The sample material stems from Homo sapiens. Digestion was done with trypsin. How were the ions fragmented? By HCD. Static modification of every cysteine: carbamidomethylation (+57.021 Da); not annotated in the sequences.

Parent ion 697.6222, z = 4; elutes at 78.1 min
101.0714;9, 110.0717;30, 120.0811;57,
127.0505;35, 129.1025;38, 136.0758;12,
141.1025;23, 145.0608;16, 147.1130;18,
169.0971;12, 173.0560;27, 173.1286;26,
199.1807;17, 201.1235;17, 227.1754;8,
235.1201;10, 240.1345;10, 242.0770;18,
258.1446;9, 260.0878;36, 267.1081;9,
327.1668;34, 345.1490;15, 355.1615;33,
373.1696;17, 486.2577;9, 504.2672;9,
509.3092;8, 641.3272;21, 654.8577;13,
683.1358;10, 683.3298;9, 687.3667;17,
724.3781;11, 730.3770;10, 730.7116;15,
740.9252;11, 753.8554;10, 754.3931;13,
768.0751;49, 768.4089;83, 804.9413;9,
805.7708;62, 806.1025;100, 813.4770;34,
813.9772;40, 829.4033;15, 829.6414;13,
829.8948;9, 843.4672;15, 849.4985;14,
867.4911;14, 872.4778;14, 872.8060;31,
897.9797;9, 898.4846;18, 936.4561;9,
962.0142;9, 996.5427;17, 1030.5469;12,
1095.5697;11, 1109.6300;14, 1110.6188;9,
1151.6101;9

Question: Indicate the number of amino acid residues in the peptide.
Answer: Number of residues: 23.

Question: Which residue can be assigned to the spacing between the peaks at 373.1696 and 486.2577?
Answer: Gap 113.0881: leucine or isoleucine (L/I), residue mass 113.0841.

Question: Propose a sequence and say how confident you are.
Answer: GDSLILEHQWELEKLELLHEVEK
Confidence: confident, 99%
Close rivals: -

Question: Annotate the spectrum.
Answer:
101.0714 → Imm-Q
110.0717 → Imm-H
129.1025 → y1-H2O
145.0608 → a2
147.1130 → y1
173.0560 → b2
242.0770 → b3-H2O
258.1446 → y2-H2O
260.0878 → b3
355.1615 → b4-H2O
373.1696 → b4
486.2577 → b5
504.2672 → y4
641.3272 → y5
687.3667 → y16+++
730.3770 → y17+++
730.7116 → y17+++ iso1
768.0751 → y18+++
768.4089 → y18+++ iso1
804.9413 → y13++
805.7708 → y19+++
806.1025 → y19+++ iso1
843.4672 → y20+++
867.4911 → y7
872.4778 → y21+++
872.8060 → y21+++ iso1
897.9797 → y14++
898.4846 → y14++ iso1
962.0142 → y15++
996.5427 → y8
1030.5469 → y16++
1109.6300 → y9
1151.6101 → y18++

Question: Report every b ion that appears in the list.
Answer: b2, b3, b4 and b5.

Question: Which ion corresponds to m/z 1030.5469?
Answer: m/z 1030.5469 corresponds to y16++, i.e. the last 16 residues (HQWELEKLELLHEVEK), charge 2+.

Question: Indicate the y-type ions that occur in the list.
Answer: y1, y4, y5, y7, y8, y9, y13, y14, y15, y16, y17, y18, y19, y20 and y21.